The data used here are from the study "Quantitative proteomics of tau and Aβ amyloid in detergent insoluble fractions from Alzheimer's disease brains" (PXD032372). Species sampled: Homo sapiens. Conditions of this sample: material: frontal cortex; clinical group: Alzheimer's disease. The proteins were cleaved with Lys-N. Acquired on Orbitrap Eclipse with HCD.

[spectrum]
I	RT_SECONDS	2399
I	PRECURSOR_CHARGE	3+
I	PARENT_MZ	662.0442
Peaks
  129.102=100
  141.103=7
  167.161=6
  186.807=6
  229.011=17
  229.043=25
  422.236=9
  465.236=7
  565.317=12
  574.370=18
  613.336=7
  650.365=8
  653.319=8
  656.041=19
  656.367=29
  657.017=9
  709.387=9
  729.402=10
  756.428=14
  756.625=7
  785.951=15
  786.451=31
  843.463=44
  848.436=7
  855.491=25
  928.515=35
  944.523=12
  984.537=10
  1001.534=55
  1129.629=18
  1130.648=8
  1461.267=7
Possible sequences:
  KGIDLTQVKGTGPDGRITK - secure, 99%
PTMs: none | Molecular formula: C85H150N26O28 | Precursor error: -0.3 ppm | Explained intensity: 76% | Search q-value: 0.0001 | Species: Homo sapiens | Observed mass: 1983.111 Da
Peak annotations:
  129.102 y1-H2O
  1001.534 y10
  843.463 y8
  928.515 y18 2+
  786.451 y7
  656.367 prec-NH3 3+
  855.491 b8
  656.041 prec-H2O 3+
  1129.629 y11
  574.370 y5
  785.951 y15 2+
  756.428 b7
  944.523 y9
  565.317 y11 2+
  729.402 y14 2+
  422.236 y8 2+
  141.103 b3-H2O 2+